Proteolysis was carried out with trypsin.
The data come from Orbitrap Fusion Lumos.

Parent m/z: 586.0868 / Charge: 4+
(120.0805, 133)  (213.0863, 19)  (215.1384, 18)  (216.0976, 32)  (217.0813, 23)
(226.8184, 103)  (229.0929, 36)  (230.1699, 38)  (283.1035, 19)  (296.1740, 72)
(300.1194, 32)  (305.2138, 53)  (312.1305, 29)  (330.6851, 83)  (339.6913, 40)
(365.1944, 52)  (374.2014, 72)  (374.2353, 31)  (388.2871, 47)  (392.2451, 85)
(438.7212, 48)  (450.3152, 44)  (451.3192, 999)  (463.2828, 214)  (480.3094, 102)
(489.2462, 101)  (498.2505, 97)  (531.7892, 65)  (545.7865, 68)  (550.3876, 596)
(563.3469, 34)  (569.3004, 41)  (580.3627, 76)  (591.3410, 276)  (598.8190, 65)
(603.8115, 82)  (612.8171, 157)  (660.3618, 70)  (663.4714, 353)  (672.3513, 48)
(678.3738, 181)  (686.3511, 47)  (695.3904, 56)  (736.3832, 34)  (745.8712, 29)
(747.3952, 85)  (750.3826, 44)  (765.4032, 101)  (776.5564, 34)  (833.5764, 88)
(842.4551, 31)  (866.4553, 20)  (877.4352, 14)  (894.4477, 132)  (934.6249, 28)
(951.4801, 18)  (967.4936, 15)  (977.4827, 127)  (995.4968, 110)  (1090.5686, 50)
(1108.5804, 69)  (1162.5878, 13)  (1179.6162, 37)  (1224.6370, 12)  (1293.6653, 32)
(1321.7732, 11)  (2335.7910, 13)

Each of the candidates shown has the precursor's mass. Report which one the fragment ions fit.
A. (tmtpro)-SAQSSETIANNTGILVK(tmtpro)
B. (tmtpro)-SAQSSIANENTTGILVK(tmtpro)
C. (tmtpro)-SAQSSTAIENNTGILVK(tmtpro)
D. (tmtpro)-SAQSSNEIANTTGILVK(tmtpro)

Choice A ((tmtpro)-SAQSSETIANNTGILVK(tmtpro)). The matched b and y ions number 16 for A, 11 for B, 14 for C and 11 for D.

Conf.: secure
What each peak is: 451.3192 = y1 +K(tmtpro), 550.3876 = y2 +V, 663.4714 = y3 +L, 776.5564 = y4 +I, 833.5764 = y5 +G, 934.6249 = y6 +T, 392.2451 = b1 +(tmtpro)-S, 463.2828 = b2 +A, 591.3410 = b3 +Q, 678.3738 = b4 +S, 765.4032 = b5 +S, 894.4477 = b6 +E, 995.4968 = b7 +T, 1108.5804 = b8 +I, 1179.6162 = b9 +A, 1293.6653 = b10 +N, 660.3618 = b4-H2O, 747.3952 = b5-H2O, 977.4827 = b7-H2O, 1090.5686 = b8-H2O, 1162.5878 = b9-NH3, 563.3469 = a3, 866.4553 = a6, 967.4936 = a7, 215.1384 = internal TI, 216.0976 = internal QS, 217.0813 = internal SE, 229.0929 = internal NN, 305.2138 = cleaved tag